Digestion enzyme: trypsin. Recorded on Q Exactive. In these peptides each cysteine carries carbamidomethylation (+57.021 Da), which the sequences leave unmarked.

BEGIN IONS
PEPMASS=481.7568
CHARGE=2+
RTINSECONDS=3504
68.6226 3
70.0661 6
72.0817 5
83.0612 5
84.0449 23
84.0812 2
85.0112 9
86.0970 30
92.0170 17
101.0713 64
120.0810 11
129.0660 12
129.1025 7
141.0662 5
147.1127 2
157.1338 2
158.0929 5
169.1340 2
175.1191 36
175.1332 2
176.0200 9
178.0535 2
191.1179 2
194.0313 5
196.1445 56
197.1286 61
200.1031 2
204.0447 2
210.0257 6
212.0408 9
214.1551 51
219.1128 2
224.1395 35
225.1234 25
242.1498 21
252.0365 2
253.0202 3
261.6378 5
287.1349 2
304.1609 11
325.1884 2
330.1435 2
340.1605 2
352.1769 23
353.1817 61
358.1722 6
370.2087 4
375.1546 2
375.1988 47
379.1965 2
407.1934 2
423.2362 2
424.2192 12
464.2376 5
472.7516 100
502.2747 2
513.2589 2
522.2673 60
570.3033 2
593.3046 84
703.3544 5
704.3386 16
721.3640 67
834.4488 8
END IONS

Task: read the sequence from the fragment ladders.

The precursor is at m/z 481.7568, its charge is 2+, and its neutral mass is 961.499 Da.

y series, C-terminal end first, starting from the mass of water plus a proton (19.018):
y1 175.1191: +156.1013 = R
y2 304.1609: +129.0418 = E
y3 375.1988: +71.0379 = A
y4 522.2673: +147.0685 = F
y5 593.3046: +71.0373 = A
y6 721.3640: +128.0594 = Q
y7 834.4488: +113.0848 = L/I
MH+ minus the last y ion: 128.06 = Q

In the b series, reading runs from the N-terminus and begins at a proton (1.007):
b2 242.1498: +241.1425 = maybe L/I + Q; order not shown
b3 370.2087: +128.0589 = Q

The peptide that matches is QLQAFAER, with a calculated mass of 961.498 Da. The ladders do not distinguish L from I.

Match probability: 99%
Ion assignments: 175.1191 y1 +R | 304.1609 y2 +E | 375.1988 y3 +A | 522.2673 y4 +F | 261.6378 y4^2+ | 593.3046 y5 +A | 721.3640 y6 +Q | 834.4488 y7 +L | 242.1498 b2 +QL | 370.2087 b3 +Q | 158.0929 y1-NH3 | 287.1349 y2-NH3 | 358.1722 y3-NH3 | 703.3544 y6-H2O | 704.3386 y6-NH3 | 352.1769 y6-H2O^2+ | 224.1395 b2-H2O | 225.1234 b2-NH3 | 353.1817 b3-NH3 | 423.2362 b4-H2O | 424.2192 b4-NH3 | 570.3033 b5-H2O | 101.0713 a1 | 214.1551 a2 | 472.7516 prec-H2O^2+ | 191.1179 int(AF-CO) | 200.1031 int(QA) | 219.1128 int(AF) | 84.0449 E-H2O immonium | 86.0970 L/I immonium | 120.0810 F immonium